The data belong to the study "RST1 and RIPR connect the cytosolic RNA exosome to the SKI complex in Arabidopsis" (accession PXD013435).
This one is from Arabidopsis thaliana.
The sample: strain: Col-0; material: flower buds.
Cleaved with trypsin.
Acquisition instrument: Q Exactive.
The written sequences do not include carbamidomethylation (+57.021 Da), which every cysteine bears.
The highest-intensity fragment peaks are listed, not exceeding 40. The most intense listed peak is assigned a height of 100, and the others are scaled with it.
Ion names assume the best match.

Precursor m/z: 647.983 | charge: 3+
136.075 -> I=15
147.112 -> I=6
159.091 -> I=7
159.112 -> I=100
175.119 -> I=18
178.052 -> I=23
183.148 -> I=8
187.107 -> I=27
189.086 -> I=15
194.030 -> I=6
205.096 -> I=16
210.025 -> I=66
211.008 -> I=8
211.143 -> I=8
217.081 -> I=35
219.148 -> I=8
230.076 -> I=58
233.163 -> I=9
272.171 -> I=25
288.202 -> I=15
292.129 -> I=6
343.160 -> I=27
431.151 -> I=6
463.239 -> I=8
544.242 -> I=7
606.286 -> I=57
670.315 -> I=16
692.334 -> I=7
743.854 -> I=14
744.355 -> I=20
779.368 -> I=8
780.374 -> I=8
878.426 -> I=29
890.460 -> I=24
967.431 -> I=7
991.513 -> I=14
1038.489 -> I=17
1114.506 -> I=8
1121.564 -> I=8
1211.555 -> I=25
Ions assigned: {"136.075": "immonium Y", "175.119": "y1", "230.076": "b2", "343.160": "b3", "606.286": "y9^2+", "670.315": "y11^2+", "743.854": "y12^2+", "744.355": "y12^2+ M+1", "1114.506": "y8", "1211.555": "y9"}
Proposed sequence: DNILFGAPFDQEKYER
How sure: 0.99
Theoretical neutral mass: 1940.9268 Da; Cleavages seen: 7 of 15; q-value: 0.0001; Measured neutral mass: 1940.927 Da